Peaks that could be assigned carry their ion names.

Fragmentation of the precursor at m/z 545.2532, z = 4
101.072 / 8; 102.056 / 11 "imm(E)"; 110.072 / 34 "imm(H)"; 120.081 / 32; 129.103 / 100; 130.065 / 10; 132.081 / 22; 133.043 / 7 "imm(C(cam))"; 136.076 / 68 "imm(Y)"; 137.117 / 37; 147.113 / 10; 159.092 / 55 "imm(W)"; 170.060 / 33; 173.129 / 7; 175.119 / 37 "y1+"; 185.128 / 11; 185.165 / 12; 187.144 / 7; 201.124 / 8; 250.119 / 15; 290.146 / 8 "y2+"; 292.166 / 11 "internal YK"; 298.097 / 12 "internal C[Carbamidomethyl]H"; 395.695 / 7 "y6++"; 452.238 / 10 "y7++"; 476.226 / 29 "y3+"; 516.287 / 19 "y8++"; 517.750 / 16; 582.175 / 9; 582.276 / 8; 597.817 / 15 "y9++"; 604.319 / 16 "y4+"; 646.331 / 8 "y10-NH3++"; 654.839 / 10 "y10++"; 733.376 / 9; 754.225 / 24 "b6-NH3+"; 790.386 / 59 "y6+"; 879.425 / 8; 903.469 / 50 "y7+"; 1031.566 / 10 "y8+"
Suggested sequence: WC[Carbamidomethyl]HDN[Deamidated]GVNYKIGEKWDR [98%]
PTMs: carbamidomethylation on C2 and deamidation on N5; Formula: C96H136N28O29S; Error: +4.0 ppm; Protein match: Fibronectin (FN1, P02751); Residues: 2341-2357; Species: Homo sapiens; Neutral mass: 2176.984 Da; Order not fixed by the main ion series: W1-V7, G12-E13

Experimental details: Sample from Homo sapiens. Recorded for this sample: material: breast tumour tissue (FFPE) spiked with super-SILAC mix. Digestion: trypsin. Frag. method: HCD.